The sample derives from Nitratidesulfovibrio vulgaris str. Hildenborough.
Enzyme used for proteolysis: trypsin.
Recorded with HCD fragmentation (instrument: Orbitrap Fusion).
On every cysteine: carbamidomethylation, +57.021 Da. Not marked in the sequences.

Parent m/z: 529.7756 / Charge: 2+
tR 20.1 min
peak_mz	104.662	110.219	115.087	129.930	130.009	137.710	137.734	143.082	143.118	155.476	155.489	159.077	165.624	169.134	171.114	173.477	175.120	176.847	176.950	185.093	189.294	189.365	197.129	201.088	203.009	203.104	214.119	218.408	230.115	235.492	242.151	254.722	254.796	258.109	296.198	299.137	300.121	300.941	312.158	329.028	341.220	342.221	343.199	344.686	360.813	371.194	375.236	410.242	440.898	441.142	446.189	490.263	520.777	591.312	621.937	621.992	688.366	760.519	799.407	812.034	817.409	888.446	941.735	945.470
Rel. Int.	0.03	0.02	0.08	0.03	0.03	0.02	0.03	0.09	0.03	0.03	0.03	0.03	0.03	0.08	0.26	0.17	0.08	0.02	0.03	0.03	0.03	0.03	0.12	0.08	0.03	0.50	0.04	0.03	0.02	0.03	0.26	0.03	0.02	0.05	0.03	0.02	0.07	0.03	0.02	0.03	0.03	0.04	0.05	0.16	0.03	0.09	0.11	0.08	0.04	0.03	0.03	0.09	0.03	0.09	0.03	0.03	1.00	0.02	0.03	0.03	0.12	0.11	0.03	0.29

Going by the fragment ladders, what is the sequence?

A neutral mass of 1057.537 Da follows from the precursor at m/z 529.7756 with charge 2+.

Reading the y ions from the C-terminus, with water plus a proton (19.018) as the start:
y1 175.120: +156.102 = R
y3 375.236: +200.116 = a gap consistent with L/I + S, or T + V
y4 490.263: +115.027 = D
y5 591.312: +101.049 = T
y6 688.366: +97.054 = P
y7 817.409: +129.043 = E
y8 888.446: +71.037 = A
y9 945.470: +57.024 = G
Beyond the last y ion, up to the whole peptide (MH+): 113.07 = L/I

For the b series, read from the N-terminus and start from a proton (1.007):
b2 171.114: +170.107 = a gap consistent with A + V, or G + L/I
b3 242.151: +71.037 = A
b4 371.194: +129.043 = E

So far the sequence reads LGAEPTD<200.116>R, with masses in place of the unread parts. Each L may be isoleucine.

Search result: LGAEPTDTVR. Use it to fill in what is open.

Gap 200.116 -> TV (200.116)
The whole peptide comes to 1057.540 Da, against 1057.537 measured.

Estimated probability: 99%
Peak assignments:
y6: 688.366
y9: 945.470
b2: 171.114
b3: 242.151
y6 2+: 344.686
y7: 817.409
y3: 375.236
y8: 888.446
y5: 591.312
b4: 371.194
y4: 490.263
int AE: 201.088
y1: 175.120
int GAE: 258.109
a4: 343.199
a2: 143.118
p-H2O 2+: 520.777